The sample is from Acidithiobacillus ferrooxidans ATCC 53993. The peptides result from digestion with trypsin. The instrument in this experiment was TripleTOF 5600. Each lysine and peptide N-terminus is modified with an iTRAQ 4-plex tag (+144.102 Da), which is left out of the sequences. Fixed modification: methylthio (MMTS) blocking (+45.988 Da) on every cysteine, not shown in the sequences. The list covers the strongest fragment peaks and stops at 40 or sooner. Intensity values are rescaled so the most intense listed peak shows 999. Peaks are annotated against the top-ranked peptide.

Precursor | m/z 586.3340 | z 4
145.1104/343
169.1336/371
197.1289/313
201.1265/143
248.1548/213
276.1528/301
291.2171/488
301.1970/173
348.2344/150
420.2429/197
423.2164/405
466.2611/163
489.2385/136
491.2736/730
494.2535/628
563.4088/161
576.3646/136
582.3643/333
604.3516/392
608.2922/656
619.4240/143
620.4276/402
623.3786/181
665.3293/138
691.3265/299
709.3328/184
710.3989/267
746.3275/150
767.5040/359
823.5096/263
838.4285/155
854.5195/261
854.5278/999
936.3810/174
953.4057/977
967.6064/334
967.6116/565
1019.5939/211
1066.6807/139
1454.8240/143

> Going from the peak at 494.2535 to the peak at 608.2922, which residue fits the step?
The distance between the peaks is 114.0387, which fits the residue mass of asparagine (N), 114.0429.

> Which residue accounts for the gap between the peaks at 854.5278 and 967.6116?
The distance between the peaks is 113.0838, which fits the residue mass of leucine or isoleucine (L/I), 113.0841.

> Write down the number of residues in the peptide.
A total of 17 residues.

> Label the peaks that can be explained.
  291.2171 y(1)+ +K
  563.4088 y(2)+ +K
  620.4276 y(3)+ +G
  767.5040 y(4)+ +F
  854.5278 y(5)+ +S
  967.6116 y(6)+ +I
  1066.6807 y(7)+ +V
  582.3643 y(8)++ +P
  276.1528 b(1)+ +M
  423.2164 b(2)+ +F
  494.2535 b(3)+ +A
  608.2922 b(4)+ +N
  709.3328 b(5)+ +T
  953.4057 b(7)+ +ED
  691.3265 b(5)-H2O+
  936.3810 b(7)-NH3+
  248.1548 a(1)+
  466.2611 a(3)+
  169.1336 int(PV-CO)
  197.1289 int(PV)

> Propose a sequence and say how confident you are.
MFANTEDLLPVISFGKK (99%)